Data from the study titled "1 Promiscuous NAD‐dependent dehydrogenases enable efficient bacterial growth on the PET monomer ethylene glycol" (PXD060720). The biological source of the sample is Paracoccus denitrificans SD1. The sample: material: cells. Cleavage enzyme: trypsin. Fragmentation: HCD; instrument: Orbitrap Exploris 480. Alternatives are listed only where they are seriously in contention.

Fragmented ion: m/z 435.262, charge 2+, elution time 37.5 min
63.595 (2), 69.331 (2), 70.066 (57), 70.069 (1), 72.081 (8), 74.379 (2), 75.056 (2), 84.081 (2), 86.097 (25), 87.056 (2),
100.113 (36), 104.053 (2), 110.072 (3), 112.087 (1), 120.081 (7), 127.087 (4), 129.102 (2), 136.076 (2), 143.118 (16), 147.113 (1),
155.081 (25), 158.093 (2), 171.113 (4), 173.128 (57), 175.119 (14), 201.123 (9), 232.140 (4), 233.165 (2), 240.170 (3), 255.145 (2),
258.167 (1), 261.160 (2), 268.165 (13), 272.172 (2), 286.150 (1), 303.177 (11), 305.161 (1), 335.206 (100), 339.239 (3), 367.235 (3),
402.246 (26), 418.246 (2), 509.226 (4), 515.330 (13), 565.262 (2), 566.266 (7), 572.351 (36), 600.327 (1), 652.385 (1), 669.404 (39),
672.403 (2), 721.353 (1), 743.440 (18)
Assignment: SIPGIVAGR
Certainty: secure, 99%
Also possible: -
Modified residues: none
Chemical formula: C38H68N12O11
Calculated mass: 868.5131 Da
Intensity explained: 80%
Cleavages seen: 7 of 8
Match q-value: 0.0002
Protein match: DEAD/DEAH box helicase domain protein (Pden_1743, A1B2U6)
Protein positions: 97-105
Protein's organism: Paracoccus denitrificans
Measured neutral mass: 868.509 Da
Order not fixed by the main ion series: S1-I2
Matched peaks:
63.595 (2) unassigned, 69.331 (2) unassigned, 70.066 (57) immonium P, 70.069 (1) unassigned, 72.081 (8) immonium V, 74.379 (2) unassigned, 75.056 (2) unassigned, 84.081 (2) unassigned, 86.097 (25) immonium L/I, 87.056 (2) unassigned,
100.113 (36) unassigned, 104.053 (2) unassigned, 110.072 (3) unassigned, 112.087 (1) immonium R-NH3, 120.081 (7) unassigned, 127.087 (4) int. PG-CO, 129.102 (2) unassigned, 136.076 (2) unassigned, 143.118 (16) int. GI-CO, 147.113 (1) unassigned,
155.081 (25) int. PG, 158.093 (2) y1-NH3, 171.113 (4) int. GI, 173.128 (57) a2, 175.119 (14) y1, 201.123 (9) b2, 232.140 (4) y2, 233.165 (2) unassigned, 240.170 (3) unassigned, 255.145 (2) unassigned,
258.167 (1) y5++, 261.160 (2) unassigned, 268.165 (13) int. IPG, 272.172 (2) unassigned, 286.150 (1) y3-NH3, 303.177 (11) y3, 305.161 (1) unassigned, 335.206 (100) y7++, 339.239 (3) unassigned, 367.235 (3) int. PGIV,
402.246 (26) y4, 418.246 (2) unassigned, 509.226 (4) unassigned, 515.330 (13) y5, 565.262 (2) unassigned, 566.266 (7) unassigned, 572.351 (36) y6, 600.327 (1) unassigned, 652.385 (1) unassigned, 669.404 (39) y7,
672.403 (2) unassigned, 721.353 (1) unassigned, 743.440 (18) unassigned